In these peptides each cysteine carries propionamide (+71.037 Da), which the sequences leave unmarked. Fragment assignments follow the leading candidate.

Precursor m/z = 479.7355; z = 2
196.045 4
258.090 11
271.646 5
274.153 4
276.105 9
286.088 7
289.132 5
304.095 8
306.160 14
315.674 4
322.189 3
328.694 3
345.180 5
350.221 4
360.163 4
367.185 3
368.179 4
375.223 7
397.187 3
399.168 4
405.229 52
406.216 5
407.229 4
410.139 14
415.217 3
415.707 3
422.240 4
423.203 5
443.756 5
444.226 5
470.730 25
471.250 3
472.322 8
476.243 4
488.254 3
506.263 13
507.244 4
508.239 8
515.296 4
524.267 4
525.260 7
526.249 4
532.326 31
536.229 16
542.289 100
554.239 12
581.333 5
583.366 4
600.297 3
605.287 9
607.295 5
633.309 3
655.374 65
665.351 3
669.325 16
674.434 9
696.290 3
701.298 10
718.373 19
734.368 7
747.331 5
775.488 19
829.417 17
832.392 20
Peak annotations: y2 +MR at 306.160, y3 +V at 405.229, y4 +H at 542.289, y4 2+ at 271.646, y5 +I at 655.374, y6 +C at 829.417, y6 2+ at 415.217, b2 +EC at 304.095, b4 +IH at 554.239, y2-NH3 at 289.132, y4-NH3 at 525.260, b2-H2O at 286.088, b3-H2O at 399.168, b4-H2O at 536.229, a2 at 276.105, a4 at 526.249, precursor-H2O 2+ at 470.730, int IHV at 350.221, int CIHV at 524.267
Proposed peptide: ECIHVMR
Match confidence: 0.99
Competing matches: none
Formula: C39H67N13O11S2; Monoisotopic mass: 957.4524 Da; Error: +4.2 ppm; Matched intensity: 53%; Cleavages seen: 5 of 6; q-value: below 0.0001; Species: Homo sapiens; Neutral mass: 957.456 Da

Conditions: Sample source (organism): Homo sapiens. Experimental condition: material: cerebral cortex; clinical group: chronic traumatic encephalopathy; extract: sarkosyl-insoluble fraction. The enzyme used for digestion was trypsin. The mass spectrometer was timsTOF Pro.